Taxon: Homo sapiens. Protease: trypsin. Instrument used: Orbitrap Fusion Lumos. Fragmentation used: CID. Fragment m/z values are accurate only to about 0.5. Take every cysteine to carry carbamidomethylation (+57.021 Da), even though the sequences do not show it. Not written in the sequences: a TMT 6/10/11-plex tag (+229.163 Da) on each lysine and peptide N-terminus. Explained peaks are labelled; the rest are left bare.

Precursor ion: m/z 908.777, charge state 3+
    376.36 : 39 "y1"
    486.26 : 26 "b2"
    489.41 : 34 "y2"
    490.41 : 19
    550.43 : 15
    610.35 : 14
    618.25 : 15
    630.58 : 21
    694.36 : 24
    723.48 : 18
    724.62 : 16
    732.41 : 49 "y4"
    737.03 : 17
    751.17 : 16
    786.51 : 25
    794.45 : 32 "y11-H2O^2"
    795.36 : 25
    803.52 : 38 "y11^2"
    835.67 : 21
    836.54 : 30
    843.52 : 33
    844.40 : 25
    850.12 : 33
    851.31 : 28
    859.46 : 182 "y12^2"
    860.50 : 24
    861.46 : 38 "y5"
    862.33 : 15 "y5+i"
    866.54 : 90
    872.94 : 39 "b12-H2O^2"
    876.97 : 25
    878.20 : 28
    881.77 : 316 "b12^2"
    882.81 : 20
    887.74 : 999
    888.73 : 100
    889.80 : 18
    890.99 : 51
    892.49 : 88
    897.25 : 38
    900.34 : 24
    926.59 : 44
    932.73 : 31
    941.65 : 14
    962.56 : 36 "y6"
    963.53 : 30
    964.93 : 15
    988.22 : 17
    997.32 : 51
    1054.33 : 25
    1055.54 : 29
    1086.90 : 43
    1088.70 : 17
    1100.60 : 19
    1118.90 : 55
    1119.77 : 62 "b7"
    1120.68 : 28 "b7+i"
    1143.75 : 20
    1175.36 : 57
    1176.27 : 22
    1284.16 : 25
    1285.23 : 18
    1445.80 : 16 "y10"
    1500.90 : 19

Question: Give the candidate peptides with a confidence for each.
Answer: QQPM(+15.99)IYICGECHTENEIK (prob. 99%)

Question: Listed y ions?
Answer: y1, y2, y4, y5, y6, y10, y11 and y12.

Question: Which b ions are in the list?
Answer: b2, b7 and b12.

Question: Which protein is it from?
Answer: DNA-directed RNA polymerases I, II, and III subunit RPABC4 (POLR2K, P53803), residues 12 to 29.

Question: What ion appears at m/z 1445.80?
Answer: Assignment for m/z 1445.80: y10, i.e. the last 10 residues (GECHTENEIK), charge 1+.